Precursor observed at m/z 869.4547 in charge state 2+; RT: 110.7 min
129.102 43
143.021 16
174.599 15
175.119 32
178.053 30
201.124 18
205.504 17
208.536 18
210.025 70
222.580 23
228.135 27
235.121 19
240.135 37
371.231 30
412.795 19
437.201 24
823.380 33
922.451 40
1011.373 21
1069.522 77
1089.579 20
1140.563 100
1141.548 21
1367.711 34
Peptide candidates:
  EKLNLAFVKEEMMR [high]
Modified residues: none
Molecular formula: C76H128N20O22S2
Calculated monoisotopic mass: 1736.8953 Da
Cleavages seen: 7 of 13
Organism: Leishmania tarentolae
Neutral mass: 1736.895 Da
Annotated peaks:
ion	m/z
y9	1140.563
y8	1069.522
y7	922.451
b2-H2O	240.135
y6	823.380
y1	175.119
b3	371.231
int. LN	228.135
y3	437.201

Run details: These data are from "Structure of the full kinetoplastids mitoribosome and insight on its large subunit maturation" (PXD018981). The study covers Leishmania tarentolae and Trypanosoma cruzi cruzi. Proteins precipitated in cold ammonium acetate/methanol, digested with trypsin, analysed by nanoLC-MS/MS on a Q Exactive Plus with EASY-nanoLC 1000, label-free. Digestion was done with trypsin.